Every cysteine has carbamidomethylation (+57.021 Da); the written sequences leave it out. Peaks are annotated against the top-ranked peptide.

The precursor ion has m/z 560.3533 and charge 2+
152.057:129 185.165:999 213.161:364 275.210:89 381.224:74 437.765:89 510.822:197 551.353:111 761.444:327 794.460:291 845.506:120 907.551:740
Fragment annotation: 275.210: y(2) +KK; 794.460: y(6); 907.551: y(7) +I; 510.822: y(8) 2+ +I; 213.161: b(2) +VI; 845.506: b(7); 185.165: a(2); 551.353: prec-H2O 2+
Assignment: VIIERPHKK
Match confidence: 0.99
Next best: -
Modified residues: none
Formula: C51H90N16O12
Calculated mass: 1118.6924 Da
Error: -0.3 ppm
Bond coverage: 4 of 8
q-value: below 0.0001
Precursor neutral mass: 1118.692 Da

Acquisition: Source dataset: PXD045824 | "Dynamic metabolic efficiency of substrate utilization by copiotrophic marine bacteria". Species in the dataset: Alteromonas macleodii and Ruegeria pomeroyi DSS-3. Recorded for this sample: strain: DSS-3; material: cells; medium: acetate. Digest: trypsin. The mass spectrometer used for acquisition was Orbitrap Fusion.